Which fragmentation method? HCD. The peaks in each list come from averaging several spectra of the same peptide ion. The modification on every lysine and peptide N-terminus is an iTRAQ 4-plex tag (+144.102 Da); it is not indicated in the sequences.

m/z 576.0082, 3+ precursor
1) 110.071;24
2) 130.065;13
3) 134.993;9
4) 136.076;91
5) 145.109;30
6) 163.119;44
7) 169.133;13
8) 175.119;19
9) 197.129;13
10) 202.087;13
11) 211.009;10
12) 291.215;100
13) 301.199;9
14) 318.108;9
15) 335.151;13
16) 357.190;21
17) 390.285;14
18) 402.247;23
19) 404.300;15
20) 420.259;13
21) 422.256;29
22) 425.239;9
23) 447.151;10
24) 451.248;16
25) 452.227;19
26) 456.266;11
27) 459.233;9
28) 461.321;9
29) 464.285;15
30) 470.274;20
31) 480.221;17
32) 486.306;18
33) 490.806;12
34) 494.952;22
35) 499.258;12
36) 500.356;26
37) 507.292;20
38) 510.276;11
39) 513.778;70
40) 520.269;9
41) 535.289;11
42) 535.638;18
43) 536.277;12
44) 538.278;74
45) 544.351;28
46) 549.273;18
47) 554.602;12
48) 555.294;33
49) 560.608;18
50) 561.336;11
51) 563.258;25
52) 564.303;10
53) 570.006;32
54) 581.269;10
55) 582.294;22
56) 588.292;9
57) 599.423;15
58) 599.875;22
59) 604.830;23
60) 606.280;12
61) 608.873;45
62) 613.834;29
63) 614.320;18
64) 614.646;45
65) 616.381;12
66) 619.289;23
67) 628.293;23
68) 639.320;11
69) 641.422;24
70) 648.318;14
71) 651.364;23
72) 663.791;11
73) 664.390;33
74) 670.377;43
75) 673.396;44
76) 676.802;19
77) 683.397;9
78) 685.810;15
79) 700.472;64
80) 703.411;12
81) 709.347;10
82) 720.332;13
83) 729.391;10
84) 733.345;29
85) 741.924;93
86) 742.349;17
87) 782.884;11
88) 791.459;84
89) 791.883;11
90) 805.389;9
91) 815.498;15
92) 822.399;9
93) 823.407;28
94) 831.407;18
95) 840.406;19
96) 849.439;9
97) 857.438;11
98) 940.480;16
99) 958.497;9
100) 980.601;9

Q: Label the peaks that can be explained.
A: 175.119 y(1); 500.356 y(4); 599.423 y(5); 700.472 y(6); 815.498 y(7); 544.351 y(8)²⁺; 608.873 y(9)²⁺; 673.396 y(10)²⁺; 741.924 y(11)²⁺; 494.952 y(11)³⁺; 510.276 b(3); 639.320 b(4); 456.266 b(5)²⁺; 513.778 b(6)²⁺; 564.303 b(7)²⁺; 613.834 b(8)²⁺; 670.377 b(9)²⁺; 664.390 y(10)-H2O²⁺; 555.294 b(7)-H2O²⁺; 604.830 b(8)-H2O²⁺; 570.006 precursor-H2O³⁺; 110.071 immonium H; 145.109 whole tag

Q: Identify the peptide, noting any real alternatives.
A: VHEEKDTVLLVR
P(correct): 0.99
Other contenders: none in contention